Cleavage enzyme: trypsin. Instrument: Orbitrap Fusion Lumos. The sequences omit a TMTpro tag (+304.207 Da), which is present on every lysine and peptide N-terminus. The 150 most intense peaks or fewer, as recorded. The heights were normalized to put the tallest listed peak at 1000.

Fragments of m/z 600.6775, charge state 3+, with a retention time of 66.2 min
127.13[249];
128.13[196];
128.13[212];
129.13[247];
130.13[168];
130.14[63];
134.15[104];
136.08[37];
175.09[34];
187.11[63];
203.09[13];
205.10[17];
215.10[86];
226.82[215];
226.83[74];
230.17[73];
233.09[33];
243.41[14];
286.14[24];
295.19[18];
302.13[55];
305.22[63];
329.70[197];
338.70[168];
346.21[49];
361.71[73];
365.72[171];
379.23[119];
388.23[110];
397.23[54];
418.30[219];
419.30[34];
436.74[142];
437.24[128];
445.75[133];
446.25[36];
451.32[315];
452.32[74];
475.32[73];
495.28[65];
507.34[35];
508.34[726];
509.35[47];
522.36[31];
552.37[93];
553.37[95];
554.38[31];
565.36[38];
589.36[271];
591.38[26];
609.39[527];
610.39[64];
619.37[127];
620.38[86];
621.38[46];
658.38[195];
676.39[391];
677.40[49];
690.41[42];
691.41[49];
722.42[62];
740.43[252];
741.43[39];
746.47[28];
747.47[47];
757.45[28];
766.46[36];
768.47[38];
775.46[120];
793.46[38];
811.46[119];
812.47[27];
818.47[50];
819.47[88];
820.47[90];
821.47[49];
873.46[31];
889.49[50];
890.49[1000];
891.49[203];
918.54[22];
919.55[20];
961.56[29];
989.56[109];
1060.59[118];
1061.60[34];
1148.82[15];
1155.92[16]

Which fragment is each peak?
y(1) +K = 451.32, y(2) +G = 508.34, y(3) +T = 609.39, y(4) +M = 740.43, y(5) +A = 811.46, b(1) +L = 418.30, b(2) +G = 475.32, b(3) +N = 589.36, b(4) +S = 676.39, b(5) +V = 775.46, b(6) +D = 890.49, b(7) +V = 989.56, b(8) +A = 1060.59, y(3)-H2O = 591.38, y(4)-H2O = 722.42, y(4)-H2O++ = 361.71, y(5)-H2O = 793.46, y(5)-H2O++ = 397.23, b(4)-H2O = 658.38, b(5)-H2O = 757.45, b(6)-NH3 = 873.46, a(5) = 747.47, a(7) = 961.56, internal AM-CO = 175.09, internal SV = 187.11, internal AM = 203.09, internal MT-CO = 205.10, internal VD = 215.10, internal MT = 233.09, internal DVA = 286.14, internal SVD = 302.13, cleaved tag = 305.22, reporter = 127.13, reporter = 128.13, reporter = 128.13, reporter = 129.13, reporter = 130.13, reporter = 130.14, reporter = 134.15, b(1) 13C = 419.30, y(1) 13C = 452.32, y(2) 13C = 509.35, y(3) 13C = 610.39, b(4) 13C = 677.40, y(4) 13C = 741.43, y(5) 13C = 812.47, b(6) 13C = 891.49, b(8) 13C = 1061.60

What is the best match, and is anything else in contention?
LGNSVDVAMTGK
Confidence in the match: 0.99
Probable co-eluting peptide: LSNAQVIDVTK, 3+, precursor 599.36. Ions: y(2) = 552.37, b(3) = 619.37, b(4) = 690.41, y(4) = 766.46, b(5) = 818.47